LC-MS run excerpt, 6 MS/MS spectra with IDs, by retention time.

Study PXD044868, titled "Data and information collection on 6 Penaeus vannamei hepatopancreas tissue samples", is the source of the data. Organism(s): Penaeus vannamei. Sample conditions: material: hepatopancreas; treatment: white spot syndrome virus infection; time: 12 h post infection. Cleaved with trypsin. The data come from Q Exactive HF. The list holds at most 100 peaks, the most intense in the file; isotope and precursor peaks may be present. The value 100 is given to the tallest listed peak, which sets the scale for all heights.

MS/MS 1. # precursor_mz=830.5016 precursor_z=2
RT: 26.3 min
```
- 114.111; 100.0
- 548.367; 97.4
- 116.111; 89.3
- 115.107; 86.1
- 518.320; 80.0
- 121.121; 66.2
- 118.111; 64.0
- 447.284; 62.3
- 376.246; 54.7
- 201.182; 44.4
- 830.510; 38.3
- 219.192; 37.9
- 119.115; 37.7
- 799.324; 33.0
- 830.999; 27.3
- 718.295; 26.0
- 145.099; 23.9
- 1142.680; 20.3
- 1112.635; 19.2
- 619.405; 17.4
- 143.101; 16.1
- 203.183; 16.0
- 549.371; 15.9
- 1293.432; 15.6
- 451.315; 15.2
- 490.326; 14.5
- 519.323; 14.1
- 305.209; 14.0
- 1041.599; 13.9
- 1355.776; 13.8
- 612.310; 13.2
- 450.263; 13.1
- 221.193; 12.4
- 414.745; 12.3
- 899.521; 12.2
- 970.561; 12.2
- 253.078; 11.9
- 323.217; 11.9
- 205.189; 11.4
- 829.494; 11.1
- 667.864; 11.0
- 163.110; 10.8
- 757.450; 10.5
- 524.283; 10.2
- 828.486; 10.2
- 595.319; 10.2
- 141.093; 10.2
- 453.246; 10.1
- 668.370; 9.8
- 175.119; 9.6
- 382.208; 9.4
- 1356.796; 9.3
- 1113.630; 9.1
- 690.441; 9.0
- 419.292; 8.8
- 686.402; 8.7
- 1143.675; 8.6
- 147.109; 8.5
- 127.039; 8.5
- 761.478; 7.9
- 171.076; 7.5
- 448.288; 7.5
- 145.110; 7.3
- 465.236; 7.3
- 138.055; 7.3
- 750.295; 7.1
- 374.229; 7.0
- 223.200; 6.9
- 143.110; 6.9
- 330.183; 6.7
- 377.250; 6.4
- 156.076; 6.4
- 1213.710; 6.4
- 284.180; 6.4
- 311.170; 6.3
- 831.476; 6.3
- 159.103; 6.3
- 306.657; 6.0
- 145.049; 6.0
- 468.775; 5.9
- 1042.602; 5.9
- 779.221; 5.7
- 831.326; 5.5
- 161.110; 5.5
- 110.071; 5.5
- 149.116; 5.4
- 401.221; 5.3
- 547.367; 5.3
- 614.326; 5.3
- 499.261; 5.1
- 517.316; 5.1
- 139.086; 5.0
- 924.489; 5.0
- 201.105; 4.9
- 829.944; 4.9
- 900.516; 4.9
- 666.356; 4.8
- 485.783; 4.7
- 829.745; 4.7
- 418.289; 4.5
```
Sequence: (itraq8)-AAAPAAAAAAAPK(itraq8) (prob. 99%)
Chemical formula: C60[13C]14H126N20[15N]2O20 | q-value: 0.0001 | Protein match: 60S acidic ribosomal protein P0 (C7M84_022653, A0A3R7T0I1) | Observed mass: 1658.989 Da | Specificity: one end was not made by the enzyme | Order taken from the database: P4-A5
Annotated peaks:
y1	451.315
y2	548.367
y3	619.405
y4	690.441
y5	761.478
y10	1142.680
y11	1213.710
b1	376.246
b2	447.284
b3	518.320
b5	686.402
b6	757.450
b7	828.486
b8	899.521
b9	970.561
b10	1041.599
b11	1112.635
a2	419.292
a3	490.326
internal AAPA	311.170
internal PAAAA	382.208
internal PAAAAA	453.246
intact tag	305.209
tag reporter	114.111
tag reporter	115.107
tag reporter	116.111
tag reporter	118.111
tag reporter	119.115
tag reporter	121.121
b1 isotope	377.250
b2 isotope	448.288
b3 isotope	519.323
y2 isotope	549.371
b10 isotope	1042.602
b11 isotope	1113.630
y10 isotope	1143.675

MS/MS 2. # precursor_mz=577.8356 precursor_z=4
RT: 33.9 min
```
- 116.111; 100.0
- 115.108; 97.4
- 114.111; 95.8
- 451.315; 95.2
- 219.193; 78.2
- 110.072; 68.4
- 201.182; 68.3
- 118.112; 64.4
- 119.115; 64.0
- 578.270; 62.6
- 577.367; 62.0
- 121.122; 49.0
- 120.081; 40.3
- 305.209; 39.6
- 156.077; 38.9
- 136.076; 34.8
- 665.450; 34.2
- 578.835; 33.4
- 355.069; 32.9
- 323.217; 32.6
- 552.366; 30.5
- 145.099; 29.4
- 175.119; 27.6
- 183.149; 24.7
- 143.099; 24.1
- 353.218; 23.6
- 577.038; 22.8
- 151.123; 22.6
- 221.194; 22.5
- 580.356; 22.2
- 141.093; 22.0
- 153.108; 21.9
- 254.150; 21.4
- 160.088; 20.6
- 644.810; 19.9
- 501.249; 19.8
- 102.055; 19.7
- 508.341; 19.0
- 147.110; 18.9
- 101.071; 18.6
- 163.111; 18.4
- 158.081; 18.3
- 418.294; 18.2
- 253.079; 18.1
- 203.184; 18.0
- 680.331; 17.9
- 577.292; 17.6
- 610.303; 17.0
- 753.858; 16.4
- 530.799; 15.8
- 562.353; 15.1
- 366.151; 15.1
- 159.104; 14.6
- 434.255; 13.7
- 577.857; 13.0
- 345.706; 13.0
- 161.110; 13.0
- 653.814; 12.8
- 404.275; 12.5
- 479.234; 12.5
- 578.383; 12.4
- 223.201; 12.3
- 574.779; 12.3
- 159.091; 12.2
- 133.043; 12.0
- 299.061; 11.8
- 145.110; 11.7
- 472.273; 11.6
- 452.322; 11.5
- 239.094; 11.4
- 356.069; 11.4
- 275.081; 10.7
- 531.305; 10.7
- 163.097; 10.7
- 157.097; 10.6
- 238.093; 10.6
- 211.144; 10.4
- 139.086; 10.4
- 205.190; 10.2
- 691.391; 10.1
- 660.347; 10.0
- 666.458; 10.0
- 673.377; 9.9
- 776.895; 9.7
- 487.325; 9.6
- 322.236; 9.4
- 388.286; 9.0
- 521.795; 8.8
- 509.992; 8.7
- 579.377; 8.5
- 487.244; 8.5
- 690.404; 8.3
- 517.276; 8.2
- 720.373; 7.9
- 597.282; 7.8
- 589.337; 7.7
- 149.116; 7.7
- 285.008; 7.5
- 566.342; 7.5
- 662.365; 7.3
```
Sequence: QK(itraq8)EIEQVC(cam)NPIITK(itraq8) (prob. 99%)
Chemical formula: C87[13C]14H174N26[15N]2O30S | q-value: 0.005 | Observed mass: 2307.313 Da | Order taken from the database: Q1-E3, I4-Q6, V7-C8, N9-I11
Annotated peaks:
y1	451.315
y2	552.366
y3	665.450
b3	690.404
b3²⁺	345.706
b6²⁺	530.799
b8²⁺	660.347
b3-NH3	673.377
b6-H2O²⁺	521.795
a1	101.071
immonium E	102.055
immonium C(cam)	133.043
tag reporter	114.111
tag reporter	115.108
tag reporter	116.111
tag reporter	118.112
tag reporter	119.115
tag reporter	121.122
y1 isotope	452.322
b6²⁺ isotope	531.305
y3 isotope	666.458

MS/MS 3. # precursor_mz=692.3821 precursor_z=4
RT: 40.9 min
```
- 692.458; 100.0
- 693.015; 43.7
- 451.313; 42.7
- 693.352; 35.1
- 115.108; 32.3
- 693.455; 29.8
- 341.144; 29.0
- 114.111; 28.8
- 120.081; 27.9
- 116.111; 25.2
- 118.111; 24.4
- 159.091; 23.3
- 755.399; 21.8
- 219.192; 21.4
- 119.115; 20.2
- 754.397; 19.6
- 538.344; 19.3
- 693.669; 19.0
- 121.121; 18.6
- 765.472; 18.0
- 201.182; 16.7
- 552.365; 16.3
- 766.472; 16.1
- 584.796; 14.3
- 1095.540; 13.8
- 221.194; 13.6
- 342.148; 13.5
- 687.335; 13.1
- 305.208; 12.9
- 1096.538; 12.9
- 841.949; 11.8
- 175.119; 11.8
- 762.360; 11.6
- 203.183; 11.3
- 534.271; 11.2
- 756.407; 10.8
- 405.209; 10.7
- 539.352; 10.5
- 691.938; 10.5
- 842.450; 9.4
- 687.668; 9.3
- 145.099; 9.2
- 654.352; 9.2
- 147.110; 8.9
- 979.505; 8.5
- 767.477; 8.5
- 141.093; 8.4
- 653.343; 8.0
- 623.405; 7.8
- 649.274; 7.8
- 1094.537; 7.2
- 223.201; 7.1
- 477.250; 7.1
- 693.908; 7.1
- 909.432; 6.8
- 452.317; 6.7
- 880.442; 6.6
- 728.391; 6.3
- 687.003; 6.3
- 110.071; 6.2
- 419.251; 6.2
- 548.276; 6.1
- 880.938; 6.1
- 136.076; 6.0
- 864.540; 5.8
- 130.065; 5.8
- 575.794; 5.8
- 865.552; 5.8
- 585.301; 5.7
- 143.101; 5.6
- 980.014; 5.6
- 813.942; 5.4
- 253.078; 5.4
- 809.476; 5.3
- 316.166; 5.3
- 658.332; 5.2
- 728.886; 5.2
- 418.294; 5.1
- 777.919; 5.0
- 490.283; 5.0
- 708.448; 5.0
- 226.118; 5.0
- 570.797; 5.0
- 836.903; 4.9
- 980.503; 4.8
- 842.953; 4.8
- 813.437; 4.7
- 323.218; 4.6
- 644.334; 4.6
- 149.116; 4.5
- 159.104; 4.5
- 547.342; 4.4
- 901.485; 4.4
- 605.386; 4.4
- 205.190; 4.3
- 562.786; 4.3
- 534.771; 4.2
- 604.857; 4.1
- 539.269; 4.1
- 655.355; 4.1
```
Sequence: (itraq8)-NEIK(itraq8)DSC(cam)VAGFQWATK(itraq8) (prob. 99%)
Chemical formula: C102[13C]21H196N31[15N]3O35S | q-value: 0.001 | Observed mass: 2765.499 Da | Specificity: one end was not made by the enzyme | Order taken from the database: E2-K4, S6-C7, F11-Q12
Annotated peaks:
y1	451.313
y2	552.365
y3	623.405
y4	809.476
b1	419.251
b4²⁺	547.342
b5²⁺	604.857
b7²⁺	728.391
b8²⁺	777.919
b9²⁺	813.437
b10²⁺	841.949
b12²⁺	979.505
y3-H2O	605.386
b4-H2O²⁺	538.344
immonium W	159.091
tag reporter	114.111
tag reporter	115.108
tag reporter	116.111
tag reporter	118.111
tag reporter	119.115
tag reporter	121.121
y1 isotope	452.317
b7²⁺ isotope	728.886
b9²⁺ isotope	813.942
b10²⁺ isotope	842.450
b10²⁺ 2nd isotope	842.953
b12²⁺ isotope	980.014

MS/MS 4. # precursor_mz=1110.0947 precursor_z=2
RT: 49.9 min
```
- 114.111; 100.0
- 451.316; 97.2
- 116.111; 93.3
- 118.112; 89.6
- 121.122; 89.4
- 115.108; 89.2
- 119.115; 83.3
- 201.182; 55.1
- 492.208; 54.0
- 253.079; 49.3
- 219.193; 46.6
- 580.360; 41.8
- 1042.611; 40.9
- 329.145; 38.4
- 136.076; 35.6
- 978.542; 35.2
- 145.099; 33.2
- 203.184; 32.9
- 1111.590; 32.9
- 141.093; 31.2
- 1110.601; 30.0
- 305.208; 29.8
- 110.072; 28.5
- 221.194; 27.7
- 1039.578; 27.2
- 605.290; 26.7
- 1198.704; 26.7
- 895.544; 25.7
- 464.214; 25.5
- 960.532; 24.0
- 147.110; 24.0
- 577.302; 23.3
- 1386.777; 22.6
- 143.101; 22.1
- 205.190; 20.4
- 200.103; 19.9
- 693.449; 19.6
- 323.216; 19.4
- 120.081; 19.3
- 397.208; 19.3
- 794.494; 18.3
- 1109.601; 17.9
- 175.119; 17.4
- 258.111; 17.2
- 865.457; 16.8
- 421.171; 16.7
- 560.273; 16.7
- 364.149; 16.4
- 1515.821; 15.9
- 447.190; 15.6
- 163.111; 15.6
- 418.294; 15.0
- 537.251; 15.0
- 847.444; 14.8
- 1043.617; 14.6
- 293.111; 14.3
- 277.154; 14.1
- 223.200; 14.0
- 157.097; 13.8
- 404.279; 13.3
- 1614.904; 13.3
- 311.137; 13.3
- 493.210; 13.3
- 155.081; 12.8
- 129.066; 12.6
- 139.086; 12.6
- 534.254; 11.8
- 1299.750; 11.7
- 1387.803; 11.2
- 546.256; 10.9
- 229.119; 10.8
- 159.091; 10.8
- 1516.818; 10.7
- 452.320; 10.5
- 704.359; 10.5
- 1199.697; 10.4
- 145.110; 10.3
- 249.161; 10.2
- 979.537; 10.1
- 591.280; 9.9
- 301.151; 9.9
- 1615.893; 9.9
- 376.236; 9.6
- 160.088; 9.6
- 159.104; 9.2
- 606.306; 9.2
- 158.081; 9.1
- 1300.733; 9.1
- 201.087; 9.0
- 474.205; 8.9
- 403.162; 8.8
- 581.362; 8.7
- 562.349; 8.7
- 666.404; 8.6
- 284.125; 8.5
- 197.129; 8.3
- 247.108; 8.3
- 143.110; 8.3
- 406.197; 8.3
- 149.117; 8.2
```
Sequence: AGAEYIVESTGVFTTIEK(itraq8) (prob. 99%)
Chemical formula: C93[13C]7H159N22[15N]O33 | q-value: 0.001 | Observed mass: 2218.175 Da | Order taken from the database: A1-G2, G11-V12
Annotated peaks:
y1	451.316
y2	580.360
y3	693.449
y4	794.494
y5	895.544
y6	1042.611
y8	1198.704
y9	1299.750
y10	1386.777
y11	1515.821
y12	1614.904
b2	129.066
b3	200.103
b4	329.145
b5	492.208
b6	605.290
b7	704.359
y2-H2O	562.349
b4-H2O	311.137
b5-H2O	474.205
a4	301.151
a5	464.214
a6	577.302
internal GAE	258.111
internal AEY	364.149
internal EYI	406.197
internal GAEY	421.171
immonium Y	136.076
tag reporter	114.111
tag reporter	115.108
tag reporter	116.111
tag reporter	118.112
tag reporter	119.115
tag reporter	121.122
y1 isotope	452.320
b5 isotope	493.210
y2 isotope	581.362
y6 isotope	1043.617
y11 isotope	1516.818

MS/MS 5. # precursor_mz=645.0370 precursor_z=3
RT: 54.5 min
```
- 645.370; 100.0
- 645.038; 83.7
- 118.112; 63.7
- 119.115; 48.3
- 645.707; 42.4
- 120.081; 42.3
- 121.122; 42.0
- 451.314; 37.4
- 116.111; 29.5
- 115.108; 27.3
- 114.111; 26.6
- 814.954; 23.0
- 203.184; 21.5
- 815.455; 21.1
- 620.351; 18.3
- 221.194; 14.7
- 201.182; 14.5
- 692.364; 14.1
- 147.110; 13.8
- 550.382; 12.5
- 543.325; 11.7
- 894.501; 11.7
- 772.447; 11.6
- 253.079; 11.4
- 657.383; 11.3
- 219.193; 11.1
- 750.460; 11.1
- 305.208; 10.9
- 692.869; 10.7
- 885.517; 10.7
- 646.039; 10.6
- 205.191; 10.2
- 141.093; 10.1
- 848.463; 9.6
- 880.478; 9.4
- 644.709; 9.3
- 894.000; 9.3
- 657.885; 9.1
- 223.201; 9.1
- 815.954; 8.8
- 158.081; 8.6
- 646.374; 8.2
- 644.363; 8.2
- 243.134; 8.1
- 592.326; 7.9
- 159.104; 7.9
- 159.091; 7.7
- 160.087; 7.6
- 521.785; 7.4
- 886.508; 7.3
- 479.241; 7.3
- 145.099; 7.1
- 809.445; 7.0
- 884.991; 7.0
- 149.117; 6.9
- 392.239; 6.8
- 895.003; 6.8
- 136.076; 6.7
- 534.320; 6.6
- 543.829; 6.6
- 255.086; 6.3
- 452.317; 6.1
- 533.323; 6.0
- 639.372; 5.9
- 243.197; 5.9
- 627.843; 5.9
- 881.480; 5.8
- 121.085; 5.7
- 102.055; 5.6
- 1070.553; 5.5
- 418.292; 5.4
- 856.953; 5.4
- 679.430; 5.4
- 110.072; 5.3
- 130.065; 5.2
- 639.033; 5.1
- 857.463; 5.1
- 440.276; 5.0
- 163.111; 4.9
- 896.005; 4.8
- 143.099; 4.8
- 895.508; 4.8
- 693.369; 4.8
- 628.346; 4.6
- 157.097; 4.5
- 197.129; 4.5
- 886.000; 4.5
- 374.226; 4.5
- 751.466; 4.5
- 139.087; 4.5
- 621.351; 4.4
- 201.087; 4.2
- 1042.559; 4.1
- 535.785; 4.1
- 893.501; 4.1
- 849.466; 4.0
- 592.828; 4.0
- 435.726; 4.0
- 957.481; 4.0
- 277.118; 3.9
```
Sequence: (itraq8)-SLDLDSIIAEVK(itraq8), carrying a sodium ion in place of a proton (+21.982 Da) at an undetermined site (prob. 90%)
Protein match: Keratin, type II cytoskeletal 1 (KRT1, P04264) | Observed mass: 1932.089 Da
Annotated peaks:
y1	451.314
y2	550.382
y3	679.430
y4	750.460
y9²⁺	657.383
b1	392.239
b3	620.351
b6	957.481
b7	1070.553
y8-NH3²⁺	592.326
a7	1042.559
p-H2O³⁺	639.033
p³⁺	645.038
immonium E	102.055
intact tag	305.208
tag reporter	114.111
tag reporter	115.108
tag reporter	116.111
tag reporter	118.112
tag reporter	119.115
tag reporter	121.122
y1 isotope	452.317
y8-NH3²⁺ isotope	592.828
b3 isotope	621.351
p-H2O³⁺ isotope	639.372
p³⁺ isotope	645.370
p³⁺ 2nd isotope	645.707
p³⁺ 3rd isotope	646.039
y9²⁺ isotope	657.885
y4 isotope	751.466

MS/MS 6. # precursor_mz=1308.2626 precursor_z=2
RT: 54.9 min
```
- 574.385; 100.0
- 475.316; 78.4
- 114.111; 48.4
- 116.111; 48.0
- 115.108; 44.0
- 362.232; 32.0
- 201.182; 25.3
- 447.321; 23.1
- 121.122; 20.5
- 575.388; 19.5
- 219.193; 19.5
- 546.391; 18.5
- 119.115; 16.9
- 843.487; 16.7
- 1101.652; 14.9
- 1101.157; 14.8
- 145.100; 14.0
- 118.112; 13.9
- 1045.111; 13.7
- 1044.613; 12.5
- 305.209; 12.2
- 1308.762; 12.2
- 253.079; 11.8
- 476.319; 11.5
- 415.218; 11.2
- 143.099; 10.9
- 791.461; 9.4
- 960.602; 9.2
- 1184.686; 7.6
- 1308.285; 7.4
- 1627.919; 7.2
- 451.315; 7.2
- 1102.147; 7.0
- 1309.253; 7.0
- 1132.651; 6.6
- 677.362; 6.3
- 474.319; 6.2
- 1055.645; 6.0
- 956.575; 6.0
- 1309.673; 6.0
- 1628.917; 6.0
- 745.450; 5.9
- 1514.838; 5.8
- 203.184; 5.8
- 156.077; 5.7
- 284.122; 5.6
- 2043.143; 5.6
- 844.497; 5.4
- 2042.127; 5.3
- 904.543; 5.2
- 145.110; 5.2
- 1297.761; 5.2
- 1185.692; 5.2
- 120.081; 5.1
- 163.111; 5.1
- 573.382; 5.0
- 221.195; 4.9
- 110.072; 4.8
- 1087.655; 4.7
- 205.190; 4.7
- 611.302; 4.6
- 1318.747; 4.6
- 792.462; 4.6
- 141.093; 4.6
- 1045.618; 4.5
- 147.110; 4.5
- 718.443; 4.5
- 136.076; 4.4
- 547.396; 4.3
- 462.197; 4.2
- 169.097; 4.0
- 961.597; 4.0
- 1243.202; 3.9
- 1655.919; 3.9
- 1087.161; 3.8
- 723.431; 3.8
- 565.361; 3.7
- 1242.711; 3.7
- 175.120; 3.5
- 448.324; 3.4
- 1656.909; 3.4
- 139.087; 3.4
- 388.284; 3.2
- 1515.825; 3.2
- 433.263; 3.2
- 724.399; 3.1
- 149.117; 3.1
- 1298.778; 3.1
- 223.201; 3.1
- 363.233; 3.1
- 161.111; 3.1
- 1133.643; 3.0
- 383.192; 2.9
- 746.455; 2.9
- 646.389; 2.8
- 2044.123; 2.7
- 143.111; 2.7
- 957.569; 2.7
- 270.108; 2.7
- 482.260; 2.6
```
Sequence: (itraq8)-GIVPGDIVEISVGDK(itraq8)IPADL (prob. 99%)
Chemical formula: C104[13C]14H199N27[15N]2O36 | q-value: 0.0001 | Observed mass: 2614.511 Da | Specificity: one end was not made by the enzyme | Order taken from the database: P4-D6, S11-V12, G13-D14, P17-D19
Annotated peaks:
y4	415.218
y6	960.602
y8	1132.651
y10	1318.747
y17	2042.127
b1	362.232
b2	475.316
b3	574.385
b6	843.487
b7	956.575
b8	1055.645
b9	1184.686
b10	1297.761
b14	1655.919
b15²⁺	1044.613
b16²⁺	1101.157
b19²⁺	1242.711
a2	447.321
a3	546.391
a14	1627.919
internal PA	169.097
internal PGD	270.108
internal PAD	284.122
internal PGDI	383.192
internal PGDIV	482.260
internal PGDIVE	611.302
internal GDK(itraq8)I	718.443
tag reporter	114.111
tag reporter	115.108
tag reporter	116.111
tag reporter	118.112
tag reporter	119.115
tag reporter	121.122
b1 isotope	363.233
a2 isotope	448.324
b2 isotope	476.319
a3 isotope	547.396
b3 isotope	575.388
b6 isotope	844.497
y6 isotope	961.597
b15²⁺ isotope	1045.111
b15²⁺ 2nd isotope	1045.618
b16²⁺ isotope	1101.652
b16²⁺ 2nd isotope	1102.147
b9 isotope	1185.692
b19²⁺ isotope	1243.202
a14 isotope	1628.917
b14 isotope	1656.909
y17 isotope	2043.143